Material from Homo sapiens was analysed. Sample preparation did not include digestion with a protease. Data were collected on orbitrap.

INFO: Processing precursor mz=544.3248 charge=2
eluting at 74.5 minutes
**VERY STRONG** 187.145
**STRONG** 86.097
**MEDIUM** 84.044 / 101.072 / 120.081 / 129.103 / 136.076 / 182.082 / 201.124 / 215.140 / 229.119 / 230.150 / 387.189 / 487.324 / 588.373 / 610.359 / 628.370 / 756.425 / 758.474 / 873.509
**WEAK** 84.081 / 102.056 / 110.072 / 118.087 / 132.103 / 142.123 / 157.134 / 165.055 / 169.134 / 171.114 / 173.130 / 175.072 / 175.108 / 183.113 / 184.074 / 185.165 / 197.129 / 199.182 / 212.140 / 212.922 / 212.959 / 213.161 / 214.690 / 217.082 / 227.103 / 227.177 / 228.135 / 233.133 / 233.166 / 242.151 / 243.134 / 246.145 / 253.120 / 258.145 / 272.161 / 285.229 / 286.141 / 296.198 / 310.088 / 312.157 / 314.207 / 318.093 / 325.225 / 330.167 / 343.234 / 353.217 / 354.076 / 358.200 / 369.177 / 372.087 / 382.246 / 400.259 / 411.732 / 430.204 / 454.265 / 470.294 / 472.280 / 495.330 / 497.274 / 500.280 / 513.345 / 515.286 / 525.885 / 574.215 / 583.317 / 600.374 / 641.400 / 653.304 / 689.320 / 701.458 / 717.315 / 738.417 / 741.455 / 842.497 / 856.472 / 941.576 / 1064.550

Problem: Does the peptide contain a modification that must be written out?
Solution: Nope.

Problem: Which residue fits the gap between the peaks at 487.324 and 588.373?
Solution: Here the gap is 101.049, a match for threonine (T) with its residue mass of 101.048.

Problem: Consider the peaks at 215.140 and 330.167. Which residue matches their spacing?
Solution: Taking the difference yields 115.027, in agreement with aspartate (D), residue mass 115.027.

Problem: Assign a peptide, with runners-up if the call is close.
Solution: TLDGLTKIQV
Est. probability: 99%

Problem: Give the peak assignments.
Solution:
- 84.044: imm. Q-NH3
- 84.081: imm. K-NH3
- 86.097: imm. L/I
- 101.072: imm. Q
- 118.087: y(1)
- 171.114: GL internal
- 187.145: a(2)
- 197.129: b(2)-H2O
- 212.140: TK-H2O internal
- 215.140: b(2)
- 228.135: y(2)-H2O
- 229.119: y(2)-NH3
- 230.150: TK internal
- 242.151: IQ internal
- 246.145: y(2)
- 272.161: GLT internal
- 286.141: LDG internal
- 312.157: b(3)-H2O
- 325.225: LTK-H2O internal
- 330.167: b(3)
- 343.234: LTK internal
- 369.177: b(4)-H2O
- 387.189: b(4)
- 400.259: GLTK internal
- 470.294: y(4)-NH3
- 487.324: y(4)
- 588.373: y(5)
- 701.458: y(6)
- 741.455: y(7)-NH3
- 758.474: y(7)
- 842.497: b(8)
- 856.472: y(8)-NH3
- 873.509: y(8)

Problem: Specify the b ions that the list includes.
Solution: b2, b3, b4 and b8.